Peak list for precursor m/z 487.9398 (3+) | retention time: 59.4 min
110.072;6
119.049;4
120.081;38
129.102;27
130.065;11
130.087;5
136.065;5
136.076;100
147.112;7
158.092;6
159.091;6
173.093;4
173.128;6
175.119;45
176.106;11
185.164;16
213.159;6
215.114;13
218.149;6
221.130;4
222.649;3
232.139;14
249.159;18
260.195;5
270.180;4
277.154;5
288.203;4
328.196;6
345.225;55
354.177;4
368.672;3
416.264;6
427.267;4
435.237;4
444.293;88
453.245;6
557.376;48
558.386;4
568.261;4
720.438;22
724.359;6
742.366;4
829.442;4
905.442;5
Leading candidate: ENKVDGVYIVLGR
Certainty: 99%
Chemical formula: C65H108N18O20
Bond coverage: 6 of 12
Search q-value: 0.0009
Precursor neutral mass: 1460.798 Da
Order taken from the database: E1-V7
Peak labels: 136.076 (imm. Y), 158.092 (y1-NH3), 175.119 (y1), 185.164 (int. IV-CO), 213.159 (int. IV), 215.114 (y2-NH3), 222.649 (y4^2), 232.139 (y2), 249.159 (int. YI-CO), 270.180 (int. VLG), 277.154 (int. YI), 328.196 (y3-NH3), 345.225 (y3), 354.177 (b3-H2O), 427.267 (y4-NH3), 444.293 (y4), 453.245 (b4-H2O), 557.376 (y5), 720.438 (y6), 724.359 (b7-H2O), 742.366 (b7), 905.442 (b8)

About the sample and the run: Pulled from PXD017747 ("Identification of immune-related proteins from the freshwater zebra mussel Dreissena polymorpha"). The sample originates from Dreissena polymorpha. The protease here was trypsin. Instrument: Q Exactive HF.